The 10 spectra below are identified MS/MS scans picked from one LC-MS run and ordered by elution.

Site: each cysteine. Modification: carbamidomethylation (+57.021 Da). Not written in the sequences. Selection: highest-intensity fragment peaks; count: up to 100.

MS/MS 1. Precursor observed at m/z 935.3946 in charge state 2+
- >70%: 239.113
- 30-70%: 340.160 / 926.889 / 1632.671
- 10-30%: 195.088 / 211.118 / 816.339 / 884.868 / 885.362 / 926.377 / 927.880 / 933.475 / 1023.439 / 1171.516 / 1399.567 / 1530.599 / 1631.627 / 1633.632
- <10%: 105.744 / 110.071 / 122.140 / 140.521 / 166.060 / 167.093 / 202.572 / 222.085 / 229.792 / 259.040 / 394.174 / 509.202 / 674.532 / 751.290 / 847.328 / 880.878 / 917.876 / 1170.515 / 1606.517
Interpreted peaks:
mz,ion
239.113,b2
926.889,prec-NH3++
340.160,b3
1399.567,y13
926.377,prec-H2O++
885.362,y16++ isotope
816.339,y15++
211.118,a2
1171.516,y10 isotope
884.868,y16++
1023.439,y9
847.328,b8
394.174,y3
1170.515,y10
751.290,y6
509.202,y4
110.071,Imm-H
Suggested sequence: THTMGGDFSGKNQDCSK (99%)
Modifications: only the fixed ones
Chemical formula: C74H116N24O29S2
Mass error: -1.9 ppm
Source protein: Kinesin-like protein KIF2A (KIF2A, O00139)
Protein's organism: Homo sapiens

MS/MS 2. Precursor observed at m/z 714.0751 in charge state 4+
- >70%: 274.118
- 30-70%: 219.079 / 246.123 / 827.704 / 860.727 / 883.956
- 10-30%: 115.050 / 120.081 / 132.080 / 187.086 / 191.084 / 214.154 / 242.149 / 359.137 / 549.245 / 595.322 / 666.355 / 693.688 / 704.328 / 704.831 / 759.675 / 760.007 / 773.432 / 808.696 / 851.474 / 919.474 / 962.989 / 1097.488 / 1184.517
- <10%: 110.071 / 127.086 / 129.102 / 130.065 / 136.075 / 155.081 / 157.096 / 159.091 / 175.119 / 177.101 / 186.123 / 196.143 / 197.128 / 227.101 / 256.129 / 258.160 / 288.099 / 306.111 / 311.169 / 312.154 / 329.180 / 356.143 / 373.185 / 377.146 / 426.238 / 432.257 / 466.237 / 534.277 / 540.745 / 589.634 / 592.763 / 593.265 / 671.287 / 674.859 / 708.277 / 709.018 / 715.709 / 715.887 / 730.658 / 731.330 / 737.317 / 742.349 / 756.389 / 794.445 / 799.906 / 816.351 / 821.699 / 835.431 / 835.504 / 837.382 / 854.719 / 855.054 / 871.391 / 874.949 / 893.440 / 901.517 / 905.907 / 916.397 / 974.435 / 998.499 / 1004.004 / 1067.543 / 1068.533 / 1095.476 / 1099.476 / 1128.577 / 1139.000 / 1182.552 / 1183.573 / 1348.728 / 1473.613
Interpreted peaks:
mz,ion
274.118,b2
246.123,a2
827.704,y23+++
860.727,y24+++
760.007,y21+++ isotope
666.355,y6
120.081,Imm-F
759.675,y21+++
808.696,y22+++
851.474,y8
115.050,int GG
595.322,y5
534.277,y10++
129.102,int VG-CO
905.907,y16++
373.185,b3
837.382,y15++
432.257,y4
159.091,Imm-W
730.658,y20+++
1139.000,y21++
175.119,y1
1067.543,y10
136.075,Imm-Y
426.238,y8++
737.317,y13++
974.435,y17++
110.071,Imm-H
1095.476,y20++
157.096,int VG
794.445,y7
186.123,int GK
Suggested sequence: SWVGFSGGQHHTVCMDSEGKAYSLGR (99%)
Modifications: only the fixed ones
Chemical formula: C122H181N37O39S2
Mass error: -1.6 ppm
Source protein: Regulator of chromosome condensation (RCC1, P18754)
Protein's organism: Homo sapiens

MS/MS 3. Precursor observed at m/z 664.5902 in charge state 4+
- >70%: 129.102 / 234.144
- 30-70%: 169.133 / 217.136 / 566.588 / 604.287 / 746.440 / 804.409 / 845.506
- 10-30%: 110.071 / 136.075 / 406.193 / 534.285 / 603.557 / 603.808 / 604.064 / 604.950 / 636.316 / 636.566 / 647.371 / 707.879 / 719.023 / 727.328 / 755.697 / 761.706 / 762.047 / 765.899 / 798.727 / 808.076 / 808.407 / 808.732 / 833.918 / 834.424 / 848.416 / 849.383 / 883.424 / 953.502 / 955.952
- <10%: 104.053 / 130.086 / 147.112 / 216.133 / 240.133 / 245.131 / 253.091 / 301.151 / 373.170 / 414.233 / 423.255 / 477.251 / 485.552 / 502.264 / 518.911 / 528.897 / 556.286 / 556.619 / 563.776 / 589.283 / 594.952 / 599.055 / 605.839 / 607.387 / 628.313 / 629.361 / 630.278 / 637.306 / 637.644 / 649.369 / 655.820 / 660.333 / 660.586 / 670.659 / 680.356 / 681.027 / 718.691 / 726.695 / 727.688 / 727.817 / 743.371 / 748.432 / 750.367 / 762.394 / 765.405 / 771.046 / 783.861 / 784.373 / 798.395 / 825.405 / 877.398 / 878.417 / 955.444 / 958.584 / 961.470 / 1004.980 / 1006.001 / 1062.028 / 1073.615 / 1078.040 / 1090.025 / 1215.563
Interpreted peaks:
mz,ion
129.102,y1-H2O
234.144,y2
217.136,a2
566.588,b15+++
746.440,y7
604.287,b16+++
804.409,y22+++
845.506,y8
110.071,Imm-H
808.407,b22+++ isotope
647.371,y6
604.064,y22++++ 2nd isotope
834.424,y15++ isotope
534.285,y5
762.047,y21+++ isotope
406.193,y4
833.918,y15++
808.076,b22+++
849.383,b15++
603.808,y22++++ isotope
761.706,y21+++
707.879,y13++
603.557,y22++++
636.566,y23++++ isotope
636.316,y23++++
719.023,y20+++ isotope
958.584,y9
245.131,b2
216.133,y2-H2O
130.086,y1-NH3
765.405,y14++
680.356,y19+++
637.644,b17+++ isotope
147.112,y1
1073.615,y10
414.233,int LKGD
637.306,b17+++
955.444,b17++
502.264,b4
718.691,y20+++
660.333,prec-NH3++++
556.286,y15+++
104.053,Imm-M
1004.980,b18++
605.839,y11++
563.776,b10++
660.586,prec-NH3++++ isotope
373.170,int KED
825.405,y15-NH3++
301.151,int KGD
629.361,y6-H2O
253.091,int HD
423.255,y8++
Suggested sequence: LMKEDGTTLHDGFHDLVVLKGDSK (99%)
Modifications: none
Chemical formula: C116H187N31O38S
Mass error: -2.1 ppm
Source protein: Dedicator of cytokinesis protein 2 (DOCK2, Q92608)
Protein's organism: Homo sapiens

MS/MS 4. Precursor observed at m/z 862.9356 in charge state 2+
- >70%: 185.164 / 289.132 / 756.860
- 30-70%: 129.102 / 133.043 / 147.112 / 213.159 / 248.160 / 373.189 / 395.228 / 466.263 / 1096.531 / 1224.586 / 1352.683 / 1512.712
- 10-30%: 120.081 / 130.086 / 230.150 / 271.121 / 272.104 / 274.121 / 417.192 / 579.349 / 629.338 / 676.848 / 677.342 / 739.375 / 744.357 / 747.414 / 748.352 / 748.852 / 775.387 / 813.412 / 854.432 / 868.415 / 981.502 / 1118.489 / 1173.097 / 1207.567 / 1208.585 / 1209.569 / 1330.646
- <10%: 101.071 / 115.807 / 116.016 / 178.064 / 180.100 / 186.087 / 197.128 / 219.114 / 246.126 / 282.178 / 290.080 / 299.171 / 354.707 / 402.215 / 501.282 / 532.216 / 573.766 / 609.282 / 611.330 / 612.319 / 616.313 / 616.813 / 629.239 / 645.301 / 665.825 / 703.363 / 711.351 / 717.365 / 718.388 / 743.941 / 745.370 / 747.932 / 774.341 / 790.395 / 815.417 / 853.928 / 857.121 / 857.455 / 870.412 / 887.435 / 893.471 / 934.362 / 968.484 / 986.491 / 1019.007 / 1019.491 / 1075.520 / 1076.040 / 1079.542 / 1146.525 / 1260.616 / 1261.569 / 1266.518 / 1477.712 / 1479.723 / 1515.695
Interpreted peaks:
mz,ion
756.860,y12++
185.164,a2
289.132,int CK
129.102,y1-H2O
1224.586,y10
248.160,y2
133.043,Imm-C(cam)
395.228,y3
1096.531,y9
373.189,b3
213.159,b2
1512.712,y12
147.112,y1
466.263,y4
1352.683,y11
739.375,y6
1207.567,y10-NH3
868.415,y7
120.081,Imm-F
981.502,y8
676.848,y11++
629.338,b5
854.432,prec-NH3++
1330.646,b11
748.852,y12-NH3++ isotope
579.349,y5
274.121,int IC
748.352,y12-NH3++
230.150,y2-H2O
130.086,y1-NH3
417.192,int CKQ
853.928,prec-H2O++
1146.525,b9
573.766,b9++
501.282,b4
665.825,b11++
857.455,b7
986.491,b8
1477.712,b12
611.330,b5-H2O
532.216,int CKQD
402.215,int ICK
612.319,b5-NH3
968.484,b8-H2O
246.126,int IC-CO
290.080,int EC
101.071,Imm-Q
Suggested sequence: VICKQDLECLAFTK (99%)
Modifications: only the fixed ones
Chemical formula: C75H125N19O23S2
Mass error: -4.1 ppm
Source protein: HAUS augmin-like complex subunit 6 (HAUS6, Q7Z4H7)
Protein's organism: Homo sapiens

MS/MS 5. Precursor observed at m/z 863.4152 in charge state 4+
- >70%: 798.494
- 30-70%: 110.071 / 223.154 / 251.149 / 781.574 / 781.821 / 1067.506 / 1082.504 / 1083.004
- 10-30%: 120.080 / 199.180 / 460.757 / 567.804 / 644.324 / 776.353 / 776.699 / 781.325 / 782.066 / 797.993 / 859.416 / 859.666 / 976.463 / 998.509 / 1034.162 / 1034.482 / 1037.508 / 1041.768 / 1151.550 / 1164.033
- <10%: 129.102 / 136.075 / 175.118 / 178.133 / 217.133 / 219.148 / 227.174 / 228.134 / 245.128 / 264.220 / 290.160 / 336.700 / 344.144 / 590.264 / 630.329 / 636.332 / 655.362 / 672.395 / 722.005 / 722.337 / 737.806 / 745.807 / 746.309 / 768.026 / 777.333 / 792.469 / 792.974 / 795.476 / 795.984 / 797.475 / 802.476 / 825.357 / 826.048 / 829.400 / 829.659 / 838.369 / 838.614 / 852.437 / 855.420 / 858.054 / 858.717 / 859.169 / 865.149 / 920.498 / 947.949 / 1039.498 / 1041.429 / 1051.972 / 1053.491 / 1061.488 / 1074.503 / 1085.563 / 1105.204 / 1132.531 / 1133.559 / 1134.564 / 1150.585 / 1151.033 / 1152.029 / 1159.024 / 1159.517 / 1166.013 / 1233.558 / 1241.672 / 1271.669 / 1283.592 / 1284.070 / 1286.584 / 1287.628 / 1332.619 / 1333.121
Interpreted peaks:
mz,ion
223.154,a2
251.149,b2
1083.004,y19++ isotope
110.071,Imm-H
1067.506,y28+++
1082.504,y19++
976.463,y17++
644.324,b11++
567.804,y9++
460.757,y7++
120.080,Imm-F
1105.204,y29+++
175.118,y1
722.337,y19+++ isotope
1333.121,y23++ isotope
136.075,Imm-Y
336.700,y5++
722.005,y19+++
1150.585,b10
920.498,y7
672.395,y5
1159.517,b21++ isotope
1151.033,y20++
655.362,y5-NH3
947.949,y16++
1159.024,b21++
1133.559,b10-NH3
1332.619,y23++
Suggested sequence: HITGSYKVTYHPDGPEGQAYDVDFTPPFRR (90%)
Modifications: none
Chemical formula: C157H224N42O47
Mass error: -3.2 ppm
Source protein: Lysine--tRNA ligase (KARS1, Q15046)
Protein's organism: Homo sapiens

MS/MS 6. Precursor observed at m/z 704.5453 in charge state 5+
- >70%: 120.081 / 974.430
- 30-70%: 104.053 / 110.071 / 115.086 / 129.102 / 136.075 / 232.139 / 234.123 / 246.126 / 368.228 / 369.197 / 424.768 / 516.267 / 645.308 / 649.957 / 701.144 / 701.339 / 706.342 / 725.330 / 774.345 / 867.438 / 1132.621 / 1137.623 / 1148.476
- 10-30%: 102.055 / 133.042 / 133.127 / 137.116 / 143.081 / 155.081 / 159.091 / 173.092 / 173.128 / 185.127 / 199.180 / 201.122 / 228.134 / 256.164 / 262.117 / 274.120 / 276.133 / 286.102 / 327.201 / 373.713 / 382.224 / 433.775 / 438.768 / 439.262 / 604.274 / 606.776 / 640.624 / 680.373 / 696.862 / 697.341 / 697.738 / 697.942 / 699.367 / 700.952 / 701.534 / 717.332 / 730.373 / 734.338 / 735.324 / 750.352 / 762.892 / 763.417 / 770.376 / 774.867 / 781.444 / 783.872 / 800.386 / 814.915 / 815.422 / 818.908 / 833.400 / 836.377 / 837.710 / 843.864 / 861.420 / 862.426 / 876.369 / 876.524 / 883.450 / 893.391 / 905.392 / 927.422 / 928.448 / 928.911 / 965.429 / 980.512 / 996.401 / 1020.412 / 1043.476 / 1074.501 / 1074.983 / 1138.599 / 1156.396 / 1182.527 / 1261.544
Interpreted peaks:
mz,ion
974.430,y17++
120.081,Imm-F
701.144,prec-NH3^5
701.339,prec-NH3^5 isotope
516.267,y4
1137.623,b10-H2O
649.957,y17+++
136.075,Imm-Y
645.308,y5
774.345,y6
110.071,Imm-H
104.053,Imm-M
1148.476,y10
232.139,y2
369.197,y3
102.055,a1
438.768,b8-H2O++
701.534,prec-NH3^5 2nd isotope
382.224,b7-H2O++
1182.527,y21++
965.429,y17-H2O++
1074.501,y19++
1020.412,y8
876.524,b8-H2O
905.392,y7
439.262,b4-H2O
837.710,y22+++
750.352,y20+++
1261.544,y11
173.092,a2
781.444,b7
Suggested sequence: EAKKPNIINFDTSLPTSHTYLGADMEEFHGR (99%)
Modifications: none
Chemical formula: C155H236N42O50S
Mass error: -1.0 ppm
Source protein: Protein cereblon (CRBN, Q96SW2)
Protein's organism: Homo sapiens

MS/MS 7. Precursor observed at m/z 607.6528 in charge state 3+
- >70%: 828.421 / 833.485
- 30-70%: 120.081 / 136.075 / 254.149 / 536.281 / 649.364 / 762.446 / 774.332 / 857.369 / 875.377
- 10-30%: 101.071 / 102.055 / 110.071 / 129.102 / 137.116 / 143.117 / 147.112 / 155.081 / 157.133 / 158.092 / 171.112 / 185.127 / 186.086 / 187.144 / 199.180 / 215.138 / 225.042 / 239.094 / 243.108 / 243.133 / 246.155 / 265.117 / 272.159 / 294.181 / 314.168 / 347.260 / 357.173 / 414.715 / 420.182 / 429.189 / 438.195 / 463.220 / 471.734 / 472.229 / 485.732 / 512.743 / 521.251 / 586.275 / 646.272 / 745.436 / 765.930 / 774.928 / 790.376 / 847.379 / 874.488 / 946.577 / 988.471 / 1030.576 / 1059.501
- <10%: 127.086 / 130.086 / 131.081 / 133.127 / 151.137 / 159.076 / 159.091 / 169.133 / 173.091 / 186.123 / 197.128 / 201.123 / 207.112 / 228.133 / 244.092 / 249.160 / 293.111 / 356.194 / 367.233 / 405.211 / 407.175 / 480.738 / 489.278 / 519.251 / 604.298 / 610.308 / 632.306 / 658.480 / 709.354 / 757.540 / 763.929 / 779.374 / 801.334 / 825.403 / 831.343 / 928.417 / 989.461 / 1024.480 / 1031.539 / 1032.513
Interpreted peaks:
mz,ion
833.485,y7
649.364,y5
120.081,Imm-F
875.377,b8
762.446,y6
536.281,y4
857.369,b8-H2O
774.332,b7
429.189,b8-H2O++
1059.501,b10
215.138,int TL
646.272,b6
187.144,int TL-CO
243.108,int NQ
129.102,y1-H2O
185.127,int LA
294.181,y2
157.133,int LA-CO
101.071,Imm-Q
946.577,y8
147.112,y1
521.251,b10-H2O++
485.732,b9-H2O++
438.195,b8++
988.471,b9
102.055,Imm-E
130.086,y1-NH3
159.076,b2
405.211,y3-NH3
228.133,int LN
356.194,int LNQ
519.251,y4-NH3
131.081,a2
197.128,int TL-H2O
244.092,int DQ
Suggested sequence: GTSREDQTLALLNQFK (99%)
Modifications: none
Chemical formula: C78H129N23O27
Mass error: -3.4 ppm
Source protein: Spliceosome-associated protein CWC27 homolog (CWC27, Q6UX04)
Protein's organism: Homo sapiens

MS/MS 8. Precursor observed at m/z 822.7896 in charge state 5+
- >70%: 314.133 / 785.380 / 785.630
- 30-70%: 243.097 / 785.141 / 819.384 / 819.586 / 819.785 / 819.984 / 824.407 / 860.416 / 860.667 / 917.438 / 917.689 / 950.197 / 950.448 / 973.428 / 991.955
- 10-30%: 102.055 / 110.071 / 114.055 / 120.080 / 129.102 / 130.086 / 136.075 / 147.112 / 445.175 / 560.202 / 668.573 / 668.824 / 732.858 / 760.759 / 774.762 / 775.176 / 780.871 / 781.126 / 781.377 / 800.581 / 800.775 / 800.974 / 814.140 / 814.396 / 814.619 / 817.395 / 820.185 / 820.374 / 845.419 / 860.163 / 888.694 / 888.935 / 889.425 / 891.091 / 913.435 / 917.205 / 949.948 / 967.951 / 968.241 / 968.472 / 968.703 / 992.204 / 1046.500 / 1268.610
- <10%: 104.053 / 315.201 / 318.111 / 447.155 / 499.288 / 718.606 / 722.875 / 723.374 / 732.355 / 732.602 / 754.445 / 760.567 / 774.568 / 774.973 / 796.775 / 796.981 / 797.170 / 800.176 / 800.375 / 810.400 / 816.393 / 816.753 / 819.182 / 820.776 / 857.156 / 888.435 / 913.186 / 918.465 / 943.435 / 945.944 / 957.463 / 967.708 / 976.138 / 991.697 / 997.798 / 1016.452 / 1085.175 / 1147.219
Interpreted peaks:
mz,ion
314.133,b3
819.785,prec-NH3^5 2nd isotope
973.428,b9
819.586,prec-NH3^5 isotope
243.097,b2
950.448,y17++
819.984,prec-NH3^5 3rd isotope
819.384,prec-NH3^5
129.102,y1-H2O
114.055,b1
147.112,y1
130.086,y1-NH3
102.055,Imm-E
120.080,Imm-F
800.775,y37^5 3rd isotope
560.202,b5
1046.500,y29+++
800.581,y37^5 2nd isotope
445.175,b4
136.075,Imm-Y
845.419,y23+++
891.091,y24+++
110.071,Imm-H
447.155,int EAMD
819.182,prec-H2O^5
318.111,int AMD
943.435,b27+++
800.375,y37^5 isotope
816.393,y22+++
800.176,y37^5
315.201,y3
976.138,y27+++
754.445,y7
104.053,Imm-M
499.288,y5
Suggested sequence: [+42.0106]-AEAMDLGKDPNGPTHSSTLFVRDDGSSMSFYVRPSPAK (90%)
Modifications: acetylation on the N-terminus
Chemical formula: C177H273N49O60S2
Mass error: -3.5 ppm
Source protein: Telomeric repeat-binding factor 2-interacting protein 1 (TERF2IP, Q9NYB0)
Protein's organism: Homo sapiens

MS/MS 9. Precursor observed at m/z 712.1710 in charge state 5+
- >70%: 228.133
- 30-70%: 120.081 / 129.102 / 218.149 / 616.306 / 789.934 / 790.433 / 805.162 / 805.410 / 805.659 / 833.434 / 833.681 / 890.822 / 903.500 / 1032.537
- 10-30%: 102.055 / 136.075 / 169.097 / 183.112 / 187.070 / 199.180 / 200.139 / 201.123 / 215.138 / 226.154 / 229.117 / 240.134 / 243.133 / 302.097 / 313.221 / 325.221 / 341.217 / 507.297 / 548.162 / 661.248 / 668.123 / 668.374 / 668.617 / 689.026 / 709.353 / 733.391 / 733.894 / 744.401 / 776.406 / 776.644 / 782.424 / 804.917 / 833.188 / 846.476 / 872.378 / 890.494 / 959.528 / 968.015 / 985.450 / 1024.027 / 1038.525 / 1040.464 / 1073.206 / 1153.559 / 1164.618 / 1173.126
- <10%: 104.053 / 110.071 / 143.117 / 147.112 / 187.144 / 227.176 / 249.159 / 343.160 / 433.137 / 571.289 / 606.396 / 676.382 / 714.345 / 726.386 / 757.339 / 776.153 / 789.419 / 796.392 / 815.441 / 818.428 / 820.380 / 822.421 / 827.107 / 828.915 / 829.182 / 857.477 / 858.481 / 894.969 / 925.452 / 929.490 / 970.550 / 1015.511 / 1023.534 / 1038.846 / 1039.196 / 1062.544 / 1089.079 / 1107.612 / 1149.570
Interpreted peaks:
mz,ion
228.133,b3
218.149,y2
790.433,y13++ isotope
789.934,y13++
616.306,y5
890.822,y23+++ isotope
129.102,y1-H2O
1032.537,y17++
903.500,y15++
1173.126,y20++
325.221,int PKV
968.015,y16++
200.139,a3
302.097,int DGE
890.494,y23+++
782.424,y20+++
102.055,Imm-E
201.123,y2-NH3
733.894,y12++ isotope
846.476,y14++
341.217,b4
733.391,y12++
313.221,a4
1024.027,y17-NH3++
744.401,y6
1164.618,y20-NH3++
1089.079,y18++
726.386,y18+++
110.071,Imm-H
857.477,y7
606.396,int PKVPAI
1023.534,y17-H2O++
147.112,y1
104.053,Imm-M
815.441,y21+++
433.137,int DGEM
Suggested sequence: GGILDGEMDPKVPAIEENLLDDKHLLKPWDAK (99%)
Modifications: none
Chemical formula: C159H254N40O50S
Mass error: -2.7 ppm
Source protein: CREB-regulated transcription coactivator 2 (CRTC2, Q53ET0)
Protein's organism: Homo sapiens

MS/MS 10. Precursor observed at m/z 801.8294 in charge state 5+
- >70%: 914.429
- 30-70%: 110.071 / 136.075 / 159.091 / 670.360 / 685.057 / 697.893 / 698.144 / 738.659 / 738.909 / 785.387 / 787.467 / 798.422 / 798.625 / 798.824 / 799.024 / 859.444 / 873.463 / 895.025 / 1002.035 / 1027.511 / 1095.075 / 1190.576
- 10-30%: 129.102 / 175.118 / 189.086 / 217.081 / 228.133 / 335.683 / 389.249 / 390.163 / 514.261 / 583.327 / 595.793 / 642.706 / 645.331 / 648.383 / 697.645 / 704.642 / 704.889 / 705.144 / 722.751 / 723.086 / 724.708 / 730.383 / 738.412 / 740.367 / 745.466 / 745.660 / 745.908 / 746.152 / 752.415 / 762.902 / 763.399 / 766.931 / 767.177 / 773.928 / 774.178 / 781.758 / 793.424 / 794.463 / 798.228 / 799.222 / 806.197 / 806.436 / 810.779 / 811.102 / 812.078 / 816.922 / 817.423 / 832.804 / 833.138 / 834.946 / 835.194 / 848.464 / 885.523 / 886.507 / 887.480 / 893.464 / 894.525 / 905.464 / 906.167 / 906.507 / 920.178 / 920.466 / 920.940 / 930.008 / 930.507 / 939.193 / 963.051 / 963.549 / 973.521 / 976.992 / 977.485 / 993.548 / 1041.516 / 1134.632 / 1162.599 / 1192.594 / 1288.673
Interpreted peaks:
mz,ion
914.429,y8
785.387,y7
136.075,Imm-Y
798.824,prec-NH3^5 2nd isotope
1027.511,y9
798.625,prec-NH3^5 isotope
110.071,Imm-H
670.360,y6
1002.035,prec++++
787.467,b15++
798.422,prec-NH3^5
1190.576,y10
685.057,b19+++
799.024,prec-NH3^5 3rd isotope
895.025,b17++ isotope
939.193,b26+++
723.086,b20+++ isotope
894.525,b17++
833.138,b23+++ isotope
906.507,b25+++ isotope
977.485,y17++ isotope
963.549,b18++ isotope
595.793,y10++
583.327,y5
228.133,int GGL
722.751,b20+++
976.992,y17++
389.249,y3
794.463,b22+++
335.683,y6++
514.261,y9++
963.051,b18++
993.548,b27+++
175.118,y1
832.804,b23+++
885.523,b17-H2O++
645.331,y11++
906.167,b25+++
798.228,prec-H2O^5
Suggested sequence: RQGGLGPIRIPLLSDLTHQISKDYGVYLEDSGHTLR (90%)
Modifications: none
Chemical formula: C177H286N52O54
Mass error: -3.1 ppm
Source protein: Peroxiredoxin-4 (PRDX4, Q13162)
Protein's organism: Homo sapiens

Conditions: The sample originates from Homo sapiens. Sample details: extract: whole proteome; method: triplex SILAC (light/medium/heavy), basic reversed-phase fractionation, Q Exactive; silac mix: light lenalidomide 1 uM, medium lenalidomide 10 uM, heavy DMSO; fraction: 13. Peptides were generated by digestion with trypsin. Fragmentation | HCD.